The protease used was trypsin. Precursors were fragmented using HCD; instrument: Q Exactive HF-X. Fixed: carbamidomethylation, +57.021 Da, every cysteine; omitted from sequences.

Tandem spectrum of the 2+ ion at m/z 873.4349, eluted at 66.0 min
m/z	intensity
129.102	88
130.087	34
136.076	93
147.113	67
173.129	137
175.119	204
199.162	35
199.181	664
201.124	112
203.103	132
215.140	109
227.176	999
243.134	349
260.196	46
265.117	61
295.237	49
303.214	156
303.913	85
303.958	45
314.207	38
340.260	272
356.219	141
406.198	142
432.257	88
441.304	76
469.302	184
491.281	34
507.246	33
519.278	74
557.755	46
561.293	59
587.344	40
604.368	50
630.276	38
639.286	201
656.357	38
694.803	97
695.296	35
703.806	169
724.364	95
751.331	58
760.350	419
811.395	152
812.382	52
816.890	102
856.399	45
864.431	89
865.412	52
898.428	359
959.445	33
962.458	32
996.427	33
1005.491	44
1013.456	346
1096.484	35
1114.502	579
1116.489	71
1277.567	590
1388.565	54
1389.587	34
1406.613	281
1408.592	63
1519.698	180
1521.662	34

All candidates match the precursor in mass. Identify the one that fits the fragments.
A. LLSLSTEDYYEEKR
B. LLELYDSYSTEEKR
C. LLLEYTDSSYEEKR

C fits best. A count of matched b and y ions gives 10 for A, 14 for B and 19 for C.

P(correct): 0.99
Identified fragments:
mz,ion
136.076,immonium Y
175.119,y1
199.181,a2
215.140,internal-LE-CO
227.176,b2
243.134,internal-LE
265.117,internal-YT
303.214,y2
340.260,b3
356.219,internal-LLE
406.198,internal-LEY
432.257,y3
441.304,a4
469.302,b4
507.246,internal-LEYT
519.278,internal-LLEY
557.755,y9²⁺
630.276,y10-H2O²⁺
639.286,y10²⁺
694.803,y11-H2O²⁺
695.296,y11-NH3²⁺
703.806,y11²⁺
724.364,y5
760.350,y12²⁺
811.395,y6
816.890,y13²⁺
864.431,precursor-H2O²⁺
898.428,y7
996.427,y8-NH3
1013.456,y8
1096.484,y9-H2O
1114.502,y9
1277.567,y10
1389.587,y11-NH3
1406.613,y11
1519.698,y12